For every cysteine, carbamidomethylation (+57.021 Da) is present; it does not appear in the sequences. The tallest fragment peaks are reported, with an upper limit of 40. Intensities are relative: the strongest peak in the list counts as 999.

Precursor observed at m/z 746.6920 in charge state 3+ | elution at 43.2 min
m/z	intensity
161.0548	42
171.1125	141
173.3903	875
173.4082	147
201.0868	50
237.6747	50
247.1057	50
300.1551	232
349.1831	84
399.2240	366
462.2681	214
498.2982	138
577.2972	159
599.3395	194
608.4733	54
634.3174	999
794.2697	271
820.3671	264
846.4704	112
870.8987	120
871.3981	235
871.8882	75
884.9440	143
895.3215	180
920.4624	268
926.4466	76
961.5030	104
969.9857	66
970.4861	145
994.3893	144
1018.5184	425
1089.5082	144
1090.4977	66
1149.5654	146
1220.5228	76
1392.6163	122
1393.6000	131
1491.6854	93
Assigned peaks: b2 at 171.1125, b3 at 300.1551, y3 at 349.1831, b4 at 399.2240, y4 at 462.2681, b5 at 498.2982, y5 at 577.2972, b6 at 599.3395, y6 at 634.3174, y15^2 at 820.3671, y8 at 846.4704, y16^2 at 870.8987, y16^2 13C at 871.3981, b9 at 926.4466, y9 at 961.5030, y10 at 1018.5184, b10 at 1089.5082, y11 at 1149.5654, b13 at 1392.6163, b14 at 1491.6854
Peptide candidates:
1. AVEVVTPDDYMGDVIGDLSSR [99%]
Theoretical neutral mass: 2237.0522 Da; Intensity explained: 61%; Protein: Elongation factor G (fusA2, A0A0D8FXL9); Precursor neutral mass: 2237.054 Da; Peptide ends: one end was not made by the enzyme; Residues whose order the peaks leave open: A1-V2, P7-D9, S19-R21

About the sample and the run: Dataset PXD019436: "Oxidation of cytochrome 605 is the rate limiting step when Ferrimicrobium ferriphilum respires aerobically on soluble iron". This sample is of Ferrimicrobium acidiphilum DSM 19497 origin. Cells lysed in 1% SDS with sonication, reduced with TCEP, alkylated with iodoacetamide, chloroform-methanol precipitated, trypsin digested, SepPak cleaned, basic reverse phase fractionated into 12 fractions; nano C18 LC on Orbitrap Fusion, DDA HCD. Sample details: run type: fraction series; strain: DSM 19497; material: cells; fraction: basic reverse phase fraction 09. The peptides result from digestion with trypsin. Spectra were recorded on Orbitrap Fusion using HCD fragmentation.